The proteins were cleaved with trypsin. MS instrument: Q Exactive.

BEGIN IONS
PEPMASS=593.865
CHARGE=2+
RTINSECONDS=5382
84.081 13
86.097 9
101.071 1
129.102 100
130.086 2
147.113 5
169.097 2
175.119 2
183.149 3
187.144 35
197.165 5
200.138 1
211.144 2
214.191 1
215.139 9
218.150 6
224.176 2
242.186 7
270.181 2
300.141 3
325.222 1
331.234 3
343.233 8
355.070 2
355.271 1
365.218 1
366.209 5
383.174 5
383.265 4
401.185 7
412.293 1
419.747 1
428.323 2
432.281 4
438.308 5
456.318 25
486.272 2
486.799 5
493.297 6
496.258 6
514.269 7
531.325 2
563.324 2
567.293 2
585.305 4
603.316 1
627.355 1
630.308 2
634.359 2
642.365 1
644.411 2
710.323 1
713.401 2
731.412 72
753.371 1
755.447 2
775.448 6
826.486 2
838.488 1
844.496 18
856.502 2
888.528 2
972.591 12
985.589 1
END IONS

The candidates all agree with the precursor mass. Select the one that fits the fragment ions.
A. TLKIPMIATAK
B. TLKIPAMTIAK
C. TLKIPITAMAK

B
b and y ions matched to peaks: 11 for A, 16 for B and 11 for C.

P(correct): 0.99
Annotation: 147.113 is y1, 218.150 is y2, 331.234 is y3, 432.281 is y4, 563.324 is y5, 634.359 is y6, 731.412 is y7, 366.209 is y7++, 844.496 is y8, 972.591 is y9, 486.799 is y9++, 215.139 is b2, 343.233 is b3, 456.318 is b4, 755.447 is b7, 856.502 is b8, 129.102 is y1-H2O, 130.086 is y1-NH3, 200.138 is y2-H2O, 713.401 is y7-H2O, 826.486 is y8-H2O, 325.222 is b3-H2O, 438.308 is b4-H2O, 838.488 is b8-H2O, 419.747 is b8-H2O++, 187.144 is a2, 428.323 is a4, 169.097 is internal PA, 183.149 is internal IP-CO, 211.144 is internal IP, 214.191 is internal LK-CO, 242.186 is internal LK, 355.271 is internal LKI, 401.185 is internal PAMT, 514.269 is internal PAMTI, 585.305 is internal PAMTIA, 84.081 is imm. K-NH3, 86.097 is imm. L/I